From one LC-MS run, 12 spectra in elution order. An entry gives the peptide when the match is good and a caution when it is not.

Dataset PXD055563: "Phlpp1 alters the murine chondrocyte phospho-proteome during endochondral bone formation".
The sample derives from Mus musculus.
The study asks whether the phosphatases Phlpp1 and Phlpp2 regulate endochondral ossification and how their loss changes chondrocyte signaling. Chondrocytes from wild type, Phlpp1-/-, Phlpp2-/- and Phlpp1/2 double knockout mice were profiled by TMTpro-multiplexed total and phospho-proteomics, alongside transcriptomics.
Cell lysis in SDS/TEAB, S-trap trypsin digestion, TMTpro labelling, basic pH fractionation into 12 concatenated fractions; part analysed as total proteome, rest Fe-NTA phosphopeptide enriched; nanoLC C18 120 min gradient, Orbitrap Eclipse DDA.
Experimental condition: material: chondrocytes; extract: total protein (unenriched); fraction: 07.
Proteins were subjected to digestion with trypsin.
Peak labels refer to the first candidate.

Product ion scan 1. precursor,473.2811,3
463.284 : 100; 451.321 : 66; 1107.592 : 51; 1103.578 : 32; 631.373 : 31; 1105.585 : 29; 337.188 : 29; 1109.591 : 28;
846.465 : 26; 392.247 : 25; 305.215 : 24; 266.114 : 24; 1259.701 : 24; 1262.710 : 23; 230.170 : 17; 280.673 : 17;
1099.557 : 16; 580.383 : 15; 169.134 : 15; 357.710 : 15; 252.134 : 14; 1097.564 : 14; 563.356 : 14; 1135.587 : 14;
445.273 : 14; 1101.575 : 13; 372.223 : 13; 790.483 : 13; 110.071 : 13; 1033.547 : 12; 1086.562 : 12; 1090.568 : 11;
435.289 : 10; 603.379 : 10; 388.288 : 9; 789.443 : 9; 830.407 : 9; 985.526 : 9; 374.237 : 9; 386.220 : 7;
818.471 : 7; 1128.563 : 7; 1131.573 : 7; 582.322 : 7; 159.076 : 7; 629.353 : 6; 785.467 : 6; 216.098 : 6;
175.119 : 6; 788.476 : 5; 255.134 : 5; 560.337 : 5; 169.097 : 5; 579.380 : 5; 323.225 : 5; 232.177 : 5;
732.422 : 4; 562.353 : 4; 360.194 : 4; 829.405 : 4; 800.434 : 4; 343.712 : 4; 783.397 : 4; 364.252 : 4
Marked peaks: 175.119: y1, 629.353: y6, 392.247: b1, 463.284: b2, 562.353: b3, 445.273: b2-H2O, 364.252: a1, 435.289: a2, 305.215: whole tag
Interpretation: [TMTpro]-SAVARSRPGGR (confidence 75%)

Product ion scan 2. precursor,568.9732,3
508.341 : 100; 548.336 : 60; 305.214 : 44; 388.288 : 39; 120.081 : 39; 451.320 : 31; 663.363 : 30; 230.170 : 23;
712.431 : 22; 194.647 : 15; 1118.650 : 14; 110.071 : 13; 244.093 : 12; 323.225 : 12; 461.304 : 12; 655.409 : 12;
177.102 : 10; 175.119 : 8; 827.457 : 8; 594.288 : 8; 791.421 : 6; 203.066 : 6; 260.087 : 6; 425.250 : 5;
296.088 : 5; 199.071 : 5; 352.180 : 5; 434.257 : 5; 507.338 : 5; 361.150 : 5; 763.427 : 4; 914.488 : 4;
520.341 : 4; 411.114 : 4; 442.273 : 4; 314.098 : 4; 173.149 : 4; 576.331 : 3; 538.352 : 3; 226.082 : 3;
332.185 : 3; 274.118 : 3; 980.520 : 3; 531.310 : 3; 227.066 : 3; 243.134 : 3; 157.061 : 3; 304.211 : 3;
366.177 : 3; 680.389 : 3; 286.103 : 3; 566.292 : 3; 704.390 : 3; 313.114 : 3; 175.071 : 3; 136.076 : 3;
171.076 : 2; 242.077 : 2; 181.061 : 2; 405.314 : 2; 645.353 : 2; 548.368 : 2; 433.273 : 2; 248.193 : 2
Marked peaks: 451.320: y1, 508.341: y2, 655.409: y3, 712.431: y4, 827.457: y5, 914.488: y6, 548.336: b2, 663.363: b3, 332.185: b3++, 791.421: b4, 531.310: b2-NH3, 645.353: b3-H2O, 520.341: a2, 763.427: a4, 175.071: internal SD-CO, 203.066: internal SD, 242.077: internal SDG-H2O, 244.093: internal DQ, 260.087: internal SDG, 120.081: F immonium, 305.214: whole tag
Interpretation: DK[TMTpro]DQSDGFGK[TMTpro] (confidence 99%)

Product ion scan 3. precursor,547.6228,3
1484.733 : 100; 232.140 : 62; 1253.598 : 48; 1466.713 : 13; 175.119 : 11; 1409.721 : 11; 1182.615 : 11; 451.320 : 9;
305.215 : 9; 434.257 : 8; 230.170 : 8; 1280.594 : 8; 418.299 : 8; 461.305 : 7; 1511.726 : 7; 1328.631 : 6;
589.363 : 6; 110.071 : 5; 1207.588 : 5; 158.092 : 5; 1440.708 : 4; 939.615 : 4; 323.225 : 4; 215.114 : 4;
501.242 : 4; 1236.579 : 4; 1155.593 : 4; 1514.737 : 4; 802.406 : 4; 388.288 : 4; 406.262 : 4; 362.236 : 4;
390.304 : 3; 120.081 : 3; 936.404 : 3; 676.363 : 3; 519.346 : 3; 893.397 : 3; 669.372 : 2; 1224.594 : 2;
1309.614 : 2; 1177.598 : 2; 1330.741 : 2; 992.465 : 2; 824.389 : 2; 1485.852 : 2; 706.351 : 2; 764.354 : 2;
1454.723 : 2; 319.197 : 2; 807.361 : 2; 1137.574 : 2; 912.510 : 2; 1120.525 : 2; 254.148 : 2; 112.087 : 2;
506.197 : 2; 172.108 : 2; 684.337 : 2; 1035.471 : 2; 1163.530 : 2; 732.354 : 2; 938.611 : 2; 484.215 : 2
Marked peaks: 175.119: y1, 232.140: y2, 501.242: y5, 802.406: y8, 362.236: b1, 461.305: b2, 589.363: b3, 1409.721: b11, 158.092: y1-NH3, 215.114: y2-NH3, 484.215: y5-NH3, 684.337: y7-NH3, 936.404: y9-NH3, 1035.471: y10-NH3, 1163.530: y11-NH3, 112.087: R-NH3 immonium, 305.215: whole tag
Interpretation: [TMTpro]-GVQVETISPGDGR plus a sodium ion in place of a proton (+21.982 Da), site not determined (confidence 90%)

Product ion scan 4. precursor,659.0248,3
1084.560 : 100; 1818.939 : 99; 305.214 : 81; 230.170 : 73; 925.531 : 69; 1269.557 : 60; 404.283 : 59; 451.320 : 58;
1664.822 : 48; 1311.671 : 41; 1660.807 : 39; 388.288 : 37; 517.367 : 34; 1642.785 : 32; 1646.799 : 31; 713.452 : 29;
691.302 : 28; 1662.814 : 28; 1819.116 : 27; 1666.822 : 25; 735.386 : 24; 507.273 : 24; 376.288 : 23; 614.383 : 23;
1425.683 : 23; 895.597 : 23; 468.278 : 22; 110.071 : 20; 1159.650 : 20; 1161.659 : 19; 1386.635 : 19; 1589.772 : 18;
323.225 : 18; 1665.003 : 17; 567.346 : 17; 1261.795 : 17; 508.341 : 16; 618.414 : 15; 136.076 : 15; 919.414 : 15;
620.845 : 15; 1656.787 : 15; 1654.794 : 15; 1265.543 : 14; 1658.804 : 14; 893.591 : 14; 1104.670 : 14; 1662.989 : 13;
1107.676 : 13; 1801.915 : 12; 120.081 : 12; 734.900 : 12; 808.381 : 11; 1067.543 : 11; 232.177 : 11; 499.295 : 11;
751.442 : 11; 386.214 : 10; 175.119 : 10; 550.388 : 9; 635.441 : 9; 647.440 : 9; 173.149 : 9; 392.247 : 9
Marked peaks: 451.320: y1, 550.388: y2, 620.845: y9++, 734.900: y11++, 392.247: b1, 507.273: b2, 735.386: b4, 1425.683: b11, 305.214: whole tag
Interpretation: [TMTpro]-SDIDVSGPNVDVK[TMTpro] and a sodium ion in place of a proton (+21.982 Da), position not fixed by the fragments (confidence 40%)

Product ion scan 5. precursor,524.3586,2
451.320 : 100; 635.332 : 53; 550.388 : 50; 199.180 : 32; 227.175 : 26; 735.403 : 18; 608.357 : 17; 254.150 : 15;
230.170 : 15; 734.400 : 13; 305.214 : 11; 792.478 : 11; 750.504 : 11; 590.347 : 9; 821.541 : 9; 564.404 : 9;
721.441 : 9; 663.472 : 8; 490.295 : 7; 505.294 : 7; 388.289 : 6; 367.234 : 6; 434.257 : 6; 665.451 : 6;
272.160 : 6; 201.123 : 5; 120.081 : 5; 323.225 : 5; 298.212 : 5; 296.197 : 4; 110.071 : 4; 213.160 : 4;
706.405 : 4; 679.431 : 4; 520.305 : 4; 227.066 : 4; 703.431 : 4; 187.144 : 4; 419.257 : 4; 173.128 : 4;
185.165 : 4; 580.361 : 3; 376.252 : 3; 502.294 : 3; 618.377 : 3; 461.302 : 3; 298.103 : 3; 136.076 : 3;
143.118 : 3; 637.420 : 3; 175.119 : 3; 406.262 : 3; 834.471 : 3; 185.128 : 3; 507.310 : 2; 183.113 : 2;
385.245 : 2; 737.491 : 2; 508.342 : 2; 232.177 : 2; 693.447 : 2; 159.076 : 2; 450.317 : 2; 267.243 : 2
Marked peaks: 451.320: y1, 550.388: y2, 663.472: y3, 750.504: y4, 821.541: y5, 227.175: b2, 298.212: b3, 385.245: b4, 367.234: b4-H2O, 199.180: a2, 159.076: internal AS, 173.128: internal SL-CO, 183.113: internal SL-H2O, 185.128: internal LA, 185.165: internal LV-CO, 201.123: internal SL, 213.160: internal LV, 254.150: internal LAS-H2O, 272.160: internal LAS, 305.214: whole tag
Interpretation: LLASLVK[TMTpro] (confidence 98%)

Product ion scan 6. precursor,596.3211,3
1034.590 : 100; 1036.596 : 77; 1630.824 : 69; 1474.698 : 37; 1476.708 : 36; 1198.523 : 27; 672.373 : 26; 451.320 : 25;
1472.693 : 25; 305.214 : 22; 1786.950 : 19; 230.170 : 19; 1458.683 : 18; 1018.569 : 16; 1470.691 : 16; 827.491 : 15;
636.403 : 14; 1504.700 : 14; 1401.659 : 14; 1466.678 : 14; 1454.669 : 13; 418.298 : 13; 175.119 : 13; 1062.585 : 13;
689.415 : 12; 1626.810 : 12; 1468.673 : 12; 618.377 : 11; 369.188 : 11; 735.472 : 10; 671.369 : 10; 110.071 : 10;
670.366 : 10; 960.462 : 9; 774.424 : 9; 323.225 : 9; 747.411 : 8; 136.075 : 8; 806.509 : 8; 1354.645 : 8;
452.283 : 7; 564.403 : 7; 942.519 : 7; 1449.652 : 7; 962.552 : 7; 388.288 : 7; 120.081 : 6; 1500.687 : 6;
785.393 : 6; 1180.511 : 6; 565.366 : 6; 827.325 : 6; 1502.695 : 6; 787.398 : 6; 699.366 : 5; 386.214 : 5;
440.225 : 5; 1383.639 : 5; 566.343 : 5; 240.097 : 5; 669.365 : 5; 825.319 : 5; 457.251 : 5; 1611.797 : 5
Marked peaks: no ion series assigned
Interpretation: no confident match

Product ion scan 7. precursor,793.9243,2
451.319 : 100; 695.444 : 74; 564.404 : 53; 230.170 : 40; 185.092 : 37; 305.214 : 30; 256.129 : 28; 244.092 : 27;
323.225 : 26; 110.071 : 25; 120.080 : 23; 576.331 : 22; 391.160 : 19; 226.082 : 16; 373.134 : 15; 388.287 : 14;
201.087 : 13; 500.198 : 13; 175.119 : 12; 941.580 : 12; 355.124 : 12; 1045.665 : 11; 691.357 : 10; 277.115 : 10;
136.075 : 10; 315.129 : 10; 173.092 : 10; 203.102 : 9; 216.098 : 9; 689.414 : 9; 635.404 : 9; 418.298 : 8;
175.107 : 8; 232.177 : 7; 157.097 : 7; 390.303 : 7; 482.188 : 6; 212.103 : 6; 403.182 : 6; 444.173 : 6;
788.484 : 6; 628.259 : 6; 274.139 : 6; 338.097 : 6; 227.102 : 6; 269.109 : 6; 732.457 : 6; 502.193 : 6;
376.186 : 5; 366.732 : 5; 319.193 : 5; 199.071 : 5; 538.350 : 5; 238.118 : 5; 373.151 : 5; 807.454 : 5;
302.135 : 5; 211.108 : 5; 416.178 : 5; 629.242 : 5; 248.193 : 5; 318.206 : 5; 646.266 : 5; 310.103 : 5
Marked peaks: 451.319: y1, 564.404: y2, 695.444: y3, 941.580: y5, 203.102: b2, 274.139: b3, 403.182: b4, 646.266: b6, 185.092: b2-H2O, 256.129: b3-H2O, 500.198: b5-NH3, 628.259: b6-H2O, 629.242: b6-NH3, 175.107: a2, 173.092: internal TA, 201.087: internal AE, 216.098: internal EN-CO, 226.082: internal EN-H2O, 244.092: internal EN, 302.135: internal TAE, 315.129: internal AEN, 355.124: internal ENE-H2O, 373.134: internal ENE, 373.151: internal NEF-H2O, 376.186: internal EFV, 391.160: internal NEF, 416.178: internal TAEN, 444.173: internal AENE, 120.080: F immonium, 305.214: whole tag
Interpretation: TTAENEFVMLK[TMTpro] (confidence 99%)

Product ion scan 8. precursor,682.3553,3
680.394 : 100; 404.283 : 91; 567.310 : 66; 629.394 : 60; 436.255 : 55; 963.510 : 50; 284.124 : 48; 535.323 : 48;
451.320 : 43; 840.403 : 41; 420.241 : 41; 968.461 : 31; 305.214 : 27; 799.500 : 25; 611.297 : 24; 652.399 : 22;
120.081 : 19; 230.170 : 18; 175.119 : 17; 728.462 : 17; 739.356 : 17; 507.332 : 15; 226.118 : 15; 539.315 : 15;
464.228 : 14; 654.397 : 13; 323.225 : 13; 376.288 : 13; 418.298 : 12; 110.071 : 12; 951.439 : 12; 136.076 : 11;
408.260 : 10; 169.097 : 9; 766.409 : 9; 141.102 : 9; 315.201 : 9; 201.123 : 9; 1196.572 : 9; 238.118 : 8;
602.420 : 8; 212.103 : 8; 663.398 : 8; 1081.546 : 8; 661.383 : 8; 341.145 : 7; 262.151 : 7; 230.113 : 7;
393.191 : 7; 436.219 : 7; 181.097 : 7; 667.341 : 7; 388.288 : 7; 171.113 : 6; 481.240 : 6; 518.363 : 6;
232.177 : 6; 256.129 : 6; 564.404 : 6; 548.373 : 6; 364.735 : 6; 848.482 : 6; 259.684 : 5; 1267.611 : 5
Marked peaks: 175.119: y1, 262.151: y2, 393.191: y3, 464.228: y4, 611.297: y5, 739.356: y6, 840.403: y7, 968.461: y8, 1081.546: y9, 1196.572: y10, 1267.611: y11, 420.241: b1, 567.310: b2, 680.394: b3, 848.482: b5, 963.510: b6, 951.439: y8-NH3, 539.315: a2, 652.399: a3, 141.102: internal PA-CO, 169.097: internal PA, 212.103: internal QT-H2O, 230.113: internal QT, 284.124: internal PAD, 120.081: F immonium, 305.214: whole tag
Interpretation: [TMTpro]-DFLPADIQTQFAMSR as its M+1 isotope (confidence 99%)

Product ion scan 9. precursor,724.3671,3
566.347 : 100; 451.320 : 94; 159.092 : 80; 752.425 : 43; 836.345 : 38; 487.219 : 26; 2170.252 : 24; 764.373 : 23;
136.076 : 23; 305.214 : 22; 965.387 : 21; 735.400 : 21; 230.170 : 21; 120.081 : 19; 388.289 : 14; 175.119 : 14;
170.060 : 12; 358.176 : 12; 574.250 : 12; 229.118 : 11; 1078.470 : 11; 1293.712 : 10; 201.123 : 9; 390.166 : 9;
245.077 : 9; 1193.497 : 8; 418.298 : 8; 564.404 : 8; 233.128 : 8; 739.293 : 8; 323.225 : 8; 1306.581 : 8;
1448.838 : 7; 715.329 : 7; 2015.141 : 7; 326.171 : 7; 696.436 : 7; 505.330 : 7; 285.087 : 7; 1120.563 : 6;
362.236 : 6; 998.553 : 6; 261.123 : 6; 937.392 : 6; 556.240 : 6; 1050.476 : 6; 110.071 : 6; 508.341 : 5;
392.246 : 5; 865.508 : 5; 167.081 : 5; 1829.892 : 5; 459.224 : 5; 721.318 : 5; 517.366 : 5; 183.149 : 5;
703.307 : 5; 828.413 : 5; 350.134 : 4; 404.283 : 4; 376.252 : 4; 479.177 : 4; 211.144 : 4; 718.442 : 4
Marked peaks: 451.320: y1, 566.347: y2, 752.425: y3, 865.508: y4, 1829.892: y12, 229.118: b2, 828.413: b7, 1306.581: b11, 735.400: y3-NH3, 201.123: a2, 183.149: internal LP-CO, 211.144: internal LP, 233.128: internal PY-CO, 245.077: internal DE, 261.123: internal PY, 326.171: internal DLP, 350.134: internal SFD, 358.176: internal PPY, 390.166: internal PYE, 479.177: internal ESFD, 487.219: internal PPYE, 574.250: internal PPYES, 721.318: internal PPYESF, 739.293: internal PYESFD, 120.081: F immonium, 136.076: Y immonium, 159.092: W immonium, 305.214: whole tag
Interpretation: LDLPPYESFDELWDK[TMTpro] (confidence 99%)

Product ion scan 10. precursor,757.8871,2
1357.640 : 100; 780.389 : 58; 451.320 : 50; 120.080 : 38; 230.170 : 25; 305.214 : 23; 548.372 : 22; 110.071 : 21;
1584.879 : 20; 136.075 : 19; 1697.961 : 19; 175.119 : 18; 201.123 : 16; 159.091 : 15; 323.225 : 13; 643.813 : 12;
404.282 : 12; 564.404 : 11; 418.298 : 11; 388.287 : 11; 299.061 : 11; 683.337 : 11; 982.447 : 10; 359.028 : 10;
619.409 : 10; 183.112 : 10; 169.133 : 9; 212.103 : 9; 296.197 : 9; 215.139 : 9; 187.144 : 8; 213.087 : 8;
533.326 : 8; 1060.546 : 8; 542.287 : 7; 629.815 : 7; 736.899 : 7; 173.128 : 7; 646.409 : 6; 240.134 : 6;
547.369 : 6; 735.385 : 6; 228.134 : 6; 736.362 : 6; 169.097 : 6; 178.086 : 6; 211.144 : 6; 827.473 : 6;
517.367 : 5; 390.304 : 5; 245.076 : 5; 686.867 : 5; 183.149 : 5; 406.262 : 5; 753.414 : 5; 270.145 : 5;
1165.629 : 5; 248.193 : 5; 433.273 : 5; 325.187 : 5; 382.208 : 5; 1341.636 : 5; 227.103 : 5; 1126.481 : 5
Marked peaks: no ion series assigned
Interpretation: unknown

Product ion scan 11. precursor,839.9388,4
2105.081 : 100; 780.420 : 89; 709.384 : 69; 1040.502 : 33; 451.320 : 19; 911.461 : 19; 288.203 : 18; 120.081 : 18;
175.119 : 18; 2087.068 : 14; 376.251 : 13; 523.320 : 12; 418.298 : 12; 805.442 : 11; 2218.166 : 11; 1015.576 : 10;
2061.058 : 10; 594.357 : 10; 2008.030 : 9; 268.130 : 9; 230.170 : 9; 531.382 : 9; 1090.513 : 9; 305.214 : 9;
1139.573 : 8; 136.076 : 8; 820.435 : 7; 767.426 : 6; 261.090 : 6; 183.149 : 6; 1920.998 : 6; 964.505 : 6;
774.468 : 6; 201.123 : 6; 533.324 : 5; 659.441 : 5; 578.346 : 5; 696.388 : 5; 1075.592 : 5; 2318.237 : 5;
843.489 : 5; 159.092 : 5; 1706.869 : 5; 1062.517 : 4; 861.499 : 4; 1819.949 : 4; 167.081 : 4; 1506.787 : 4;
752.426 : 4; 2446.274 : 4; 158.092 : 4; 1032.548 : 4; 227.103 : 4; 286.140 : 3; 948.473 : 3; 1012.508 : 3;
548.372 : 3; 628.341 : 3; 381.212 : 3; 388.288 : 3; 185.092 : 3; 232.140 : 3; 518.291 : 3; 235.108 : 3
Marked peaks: 175.119: y1, 288.203: y2, 518.291: y4, 805.442: y7, 1015.576: y9, 1706.869: y16, 1819.949: y17, 1920.998: y18, 2008.030: y19, 2105.081: y20, 2218.166: y21, 2446.274: y23, 376.251: b1, 523.320: b2, 594.357: b3, 709.384: b4, 780.420: b5, 911.461: b6, 1040.502: b7, 1139.573: b8, 158.092: y1-NH3, 2087.068: y20-H2O, 752.426: a5, 1012.508: a7, 167.081: internal PS-H2O, 185.092: internal PS, 201.123: internal IS, 261.090: internal ME, 268.130: internal PST-H2O, 286.140: internal PST, 120.081: F immonium, 305.214: whole tag
Interpretation: [TMTpro]-AFADAMEVIPSTLAENAGLNPISTVTELR with a sodium ion in place of a proton (+21.982 Da); the site is not settled (confidence 90%)

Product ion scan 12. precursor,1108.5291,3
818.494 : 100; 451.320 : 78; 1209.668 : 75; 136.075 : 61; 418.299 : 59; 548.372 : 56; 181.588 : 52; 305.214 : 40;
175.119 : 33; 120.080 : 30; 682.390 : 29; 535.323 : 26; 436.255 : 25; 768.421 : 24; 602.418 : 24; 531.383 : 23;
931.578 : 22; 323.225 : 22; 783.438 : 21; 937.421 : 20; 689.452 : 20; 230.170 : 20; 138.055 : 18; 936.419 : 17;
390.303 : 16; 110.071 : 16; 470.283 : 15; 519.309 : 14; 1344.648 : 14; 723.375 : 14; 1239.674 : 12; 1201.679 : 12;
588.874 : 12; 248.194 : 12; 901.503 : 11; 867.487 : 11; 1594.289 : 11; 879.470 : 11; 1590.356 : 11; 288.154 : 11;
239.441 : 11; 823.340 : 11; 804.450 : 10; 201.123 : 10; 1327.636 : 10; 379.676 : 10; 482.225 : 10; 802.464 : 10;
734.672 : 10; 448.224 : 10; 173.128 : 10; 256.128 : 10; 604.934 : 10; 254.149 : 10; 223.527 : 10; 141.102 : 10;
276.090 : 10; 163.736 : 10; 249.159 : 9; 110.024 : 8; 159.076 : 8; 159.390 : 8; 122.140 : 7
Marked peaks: 175.119: y1, 418.299: b1, 531.383: b2, 602.418: b3, 689.452: b4, 818.494: b5, 931.578: b6, 1209.668: b8, 936.419: y8-CH4SO, 390.303: a1, 120.080: F immonium, 136.075: Y immonium, 305.214: whole tag, 937.421: y8-CH4SO iso1
Interpretation: [TMTpro]-LLASEIYDILQSSN[Deamidated]LADGDSFNEM[Oxidation]NSR (confidence 35%); else [TMTpro]-LLASEIYDILQSSNLADGDSFN[Deamidated]EM[Oxidation]NSR (confidence 25%); else [TMTpro]-LLASEIYDILQ[Deamidated]SSNLADGDSFNEM[Oxidation]NSR (confidence 10%); else [TMTpro]-LLASEIYDILQSSNLADGDSFNEM[Oxidation]N[Deamidated]SR (confidence 5%)